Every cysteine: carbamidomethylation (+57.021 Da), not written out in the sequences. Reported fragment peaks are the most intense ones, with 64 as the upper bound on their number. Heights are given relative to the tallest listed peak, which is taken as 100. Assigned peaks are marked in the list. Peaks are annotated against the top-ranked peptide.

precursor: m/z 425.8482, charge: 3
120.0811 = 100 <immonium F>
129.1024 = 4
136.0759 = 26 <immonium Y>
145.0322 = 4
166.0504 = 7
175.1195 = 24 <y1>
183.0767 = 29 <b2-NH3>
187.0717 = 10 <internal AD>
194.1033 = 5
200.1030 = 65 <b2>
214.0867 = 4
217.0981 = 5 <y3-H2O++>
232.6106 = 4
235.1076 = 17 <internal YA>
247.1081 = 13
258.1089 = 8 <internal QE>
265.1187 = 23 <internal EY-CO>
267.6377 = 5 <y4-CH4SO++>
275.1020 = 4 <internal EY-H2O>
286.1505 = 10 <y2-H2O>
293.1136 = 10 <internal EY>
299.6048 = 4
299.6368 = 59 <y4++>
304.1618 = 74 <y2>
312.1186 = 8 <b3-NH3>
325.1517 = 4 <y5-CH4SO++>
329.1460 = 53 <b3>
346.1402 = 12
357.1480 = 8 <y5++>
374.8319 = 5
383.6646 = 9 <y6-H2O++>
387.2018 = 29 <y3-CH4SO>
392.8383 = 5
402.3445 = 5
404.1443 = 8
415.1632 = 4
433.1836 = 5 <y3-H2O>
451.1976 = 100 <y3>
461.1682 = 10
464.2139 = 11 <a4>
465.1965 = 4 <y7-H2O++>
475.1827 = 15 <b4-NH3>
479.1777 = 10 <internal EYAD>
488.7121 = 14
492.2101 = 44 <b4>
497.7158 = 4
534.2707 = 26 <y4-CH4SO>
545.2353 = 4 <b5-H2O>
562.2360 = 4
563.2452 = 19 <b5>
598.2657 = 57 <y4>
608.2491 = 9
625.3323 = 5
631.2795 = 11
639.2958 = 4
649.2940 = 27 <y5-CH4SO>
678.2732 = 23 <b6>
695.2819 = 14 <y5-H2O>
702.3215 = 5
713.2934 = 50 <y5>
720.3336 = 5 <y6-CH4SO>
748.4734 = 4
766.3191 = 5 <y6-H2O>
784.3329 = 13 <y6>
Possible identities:
- AQEYADFM[+15.9949]ER (0.99)
Molecular formula: C54H78N14O20S
Calculated monoisotopic mass: 1274.5238 Da
Precursor mass error: -0.8 ppm
From protein: BMP/retinoic acid-inducible neural-specific protein 2 (BRINP2, Q9C0B6)
Position in protein: 68-77
Organism: Homo sapiens
Measured neutral mass: 1274.523 Da
Residues the ladder does not order: A1-Q2

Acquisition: The material is from Homo sapiens. Protease used: trypsin. Fragmented using HCD.